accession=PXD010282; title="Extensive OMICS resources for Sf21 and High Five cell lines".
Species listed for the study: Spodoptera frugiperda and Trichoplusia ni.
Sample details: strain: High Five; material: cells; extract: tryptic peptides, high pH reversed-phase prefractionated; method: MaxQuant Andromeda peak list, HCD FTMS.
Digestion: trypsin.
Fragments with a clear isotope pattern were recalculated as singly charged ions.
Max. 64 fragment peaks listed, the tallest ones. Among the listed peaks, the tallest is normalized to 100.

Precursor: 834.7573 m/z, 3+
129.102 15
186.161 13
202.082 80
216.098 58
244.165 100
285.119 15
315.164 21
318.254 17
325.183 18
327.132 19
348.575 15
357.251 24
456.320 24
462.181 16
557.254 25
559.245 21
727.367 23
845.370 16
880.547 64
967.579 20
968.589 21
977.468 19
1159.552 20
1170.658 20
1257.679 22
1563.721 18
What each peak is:
  244.165 y2
  880.547 y8
  557.254 b6-H2O
  357.251 y3
  456.320 y4
  968.589 y9 isotope
  967.579 y9
  462.181 b5
  129.102 y1-H2O
Assignment: STADSIISQSQQSSDSPDLVVLPK
Assignment confidence: high, 90%
Also possible: -
Formula: C105H176N28O42
Error: +0.2 ppm
Intensity explained: 43%
Bond coverage: 6 of 23
Protein: FK506-binding protein 5-like (LOC113492617, A0A7E5VCI8)
Position in protein: 259-282
Species: Trichoplusia ni
Precursor neutral mass: 2501.250 Da
Order taken from the database: S1-S5, I6-D15, P17-V20, P23-K24